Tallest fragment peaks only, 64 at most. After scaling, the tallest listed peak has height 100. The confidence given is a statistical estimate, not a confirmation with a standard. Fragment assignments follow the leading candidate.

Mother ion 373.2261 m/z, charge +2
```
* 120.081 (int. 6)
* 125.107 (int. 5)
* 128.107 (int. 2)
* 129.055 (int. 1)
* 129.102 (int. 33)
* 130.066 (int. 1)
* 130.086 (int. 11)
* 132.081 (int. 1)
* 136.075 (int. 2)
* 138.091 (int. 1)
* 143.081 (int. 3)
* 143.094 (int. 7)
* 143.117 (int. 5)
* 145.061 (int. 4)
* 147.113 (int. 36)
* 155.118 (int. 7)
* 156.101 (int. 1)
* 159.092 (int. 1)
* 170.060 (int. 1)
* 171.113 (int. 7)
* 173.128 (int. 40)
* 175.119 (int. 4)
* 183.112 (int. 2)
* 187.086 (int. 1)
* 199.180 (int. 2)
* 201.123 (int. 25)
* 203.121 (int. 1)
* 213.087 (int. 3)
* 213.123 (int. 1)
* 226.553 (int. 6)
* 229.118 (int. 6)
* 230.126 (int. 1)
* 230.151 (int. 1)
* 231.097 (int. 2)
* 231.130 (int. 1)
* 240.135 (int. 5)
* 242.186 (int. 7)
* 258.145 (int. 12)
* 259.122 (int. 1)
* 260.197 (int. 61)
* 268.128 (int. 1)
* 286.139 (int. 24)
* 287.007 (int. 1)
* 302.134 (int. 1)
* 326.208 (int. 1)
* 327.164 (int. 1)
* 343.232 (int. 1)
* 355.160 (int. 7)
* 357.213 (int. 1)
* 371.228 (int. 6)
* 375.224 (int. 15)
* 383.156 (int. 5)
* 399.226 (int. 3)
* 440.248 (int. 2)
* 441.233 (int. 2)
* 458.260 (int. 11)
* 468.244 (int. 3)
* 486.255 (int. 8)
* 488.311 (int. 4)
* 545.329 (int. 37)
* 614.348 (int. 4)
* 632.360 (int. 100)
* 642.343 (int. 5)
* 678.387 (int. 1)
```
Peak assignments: 147.113 = y_1 +K; 260.197 = y_2 +I; 375.224 = y_3 +D; 488.311 = y_4 +L; 545.329 = y_5 +G; 632.360 = y_6 +S; 201.123 = b_2 +LS; 258.145 = b_3 +G; 371.228 = b_4 +L; 486.255 = b_5 +D; 129.102 = y_1-H2O; 130.086 = y_1-NH3; 242.186 = y_2-H2O; 357.213 = y_3-H2O; 614.348 = y_6-H2O; 183.112 = b_2-H2O; 240.135 = b_3-H2O; 468.244 = b_5-H2O; 173.128 = a_2; 230.151 = a_3; 343.232 = a_4; 458.260 = a_5; 143.117 = internal-GL-CO; 145.061 = internal-SG; 171.113 = internal-GL; 229.118 = internal-LD; 286.139 = internal-GLD; 399.226 = internal-GLDI
Top hit: LSGLDIK
How sure: 99%
Modified residues: none | Elemental formula: C33H60N8O11 | Error: -0.7 ppm | Intensity explained: 83% | Bond coverage: 6 of 6 | Organism: Fervidobacterium pennivorans | Observed mass: 744.438 Da | Residues whose order the peaks leave open: none

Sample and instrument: Organism: Fervidobacterium pennivorans DSM 9078. Enzyme: trypsin. The mass spectrometer was Orbitrap Exploris 480.